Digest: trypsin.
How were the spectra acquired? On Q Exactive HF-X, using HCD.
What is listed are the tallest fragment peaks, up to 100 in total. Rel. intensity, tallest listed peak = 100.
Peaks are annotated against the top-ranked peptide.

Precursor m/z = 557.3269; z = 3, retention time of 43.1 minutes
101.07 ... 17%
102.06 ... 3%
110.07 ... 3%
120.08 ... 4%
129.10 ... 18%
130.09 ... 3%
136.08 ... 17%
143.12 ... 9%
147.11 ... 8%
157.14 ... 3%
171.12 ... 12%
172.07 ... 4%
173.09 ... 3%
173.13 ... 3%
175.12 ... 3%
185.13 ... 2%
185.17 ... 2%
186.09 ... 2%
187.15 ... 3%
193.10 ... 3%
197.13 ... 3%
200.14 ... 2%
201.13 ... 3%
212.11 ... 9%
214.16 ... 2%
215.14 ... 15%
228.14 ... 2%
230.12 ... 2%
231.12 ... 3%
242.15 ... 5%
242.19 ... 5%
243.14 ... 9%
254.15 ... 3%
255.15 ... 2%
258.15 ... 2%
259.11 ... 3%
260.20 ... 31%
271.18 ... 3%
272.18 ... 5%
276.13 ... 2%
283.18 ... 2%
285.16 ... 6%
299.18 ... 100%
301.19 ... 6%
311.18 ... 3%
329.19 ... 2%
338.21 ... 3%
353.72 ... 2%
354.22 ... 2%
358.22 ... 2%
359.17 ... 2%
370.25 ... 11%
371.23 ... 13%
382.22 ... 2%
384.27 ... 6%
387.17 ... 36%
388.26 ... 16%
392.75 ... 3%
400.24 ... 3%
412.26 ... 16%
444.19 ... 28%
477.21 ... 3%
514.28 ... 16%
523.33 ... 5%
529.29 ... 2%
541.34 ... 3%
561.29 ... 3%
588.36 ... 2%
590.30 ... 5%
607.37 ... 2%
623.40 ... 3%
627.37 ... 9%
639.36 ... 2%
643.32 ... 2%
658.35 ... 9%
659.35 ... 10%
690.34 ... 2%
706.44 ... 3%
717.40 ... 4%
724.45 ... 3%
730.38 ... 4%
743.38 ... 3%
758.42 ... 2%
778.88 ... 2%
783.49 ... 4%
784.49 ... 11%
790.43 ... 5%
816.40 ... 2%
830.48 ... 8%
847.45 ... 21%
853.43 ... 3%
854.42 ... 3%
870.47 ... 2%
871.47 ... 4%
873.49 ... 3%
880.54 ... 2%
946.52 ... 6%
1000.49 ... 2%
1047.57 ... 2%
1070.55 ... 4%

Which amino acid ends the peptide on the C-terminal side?
R = arginine.

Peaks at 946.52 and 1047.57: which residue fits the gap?
With a residue mass of 101.05, threonine (T) matches the gap of 101.05.

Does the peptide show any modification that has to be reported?
No, none to report.

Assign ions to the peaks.
Q immonium at 101.07; Y immonium at 136.08; y1 at 175.12; b4-NH3^2 at 197.13; b2 at 242.19; b5-NH3^2 at 254.15; y2-NH3 at 255.15; y2 at 272.18; b7-H2O^2 at 353.72; b7-NH3^2 at 354.22; y3 at 400.24; b8^2 at 412.26; y4 at 514.28; b6 at 623.40; y5 at 627.37; b7-H2O at 706.44; b7 at 724.45; y6 at 790.43; y7 at 847.45; b9 at 880.54; y8 at 946.52; y9 at 1047.57

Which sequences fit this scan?
IKAPNVTVGYLNQPR, secure, 99%
Probable second peptide in the scan: NGIIETGLAAR/2 at m/z 557.82, with b2 at 172.07; b3 at 285.16; y6 at 588.36; y7 at 717.40; y8 at 830.48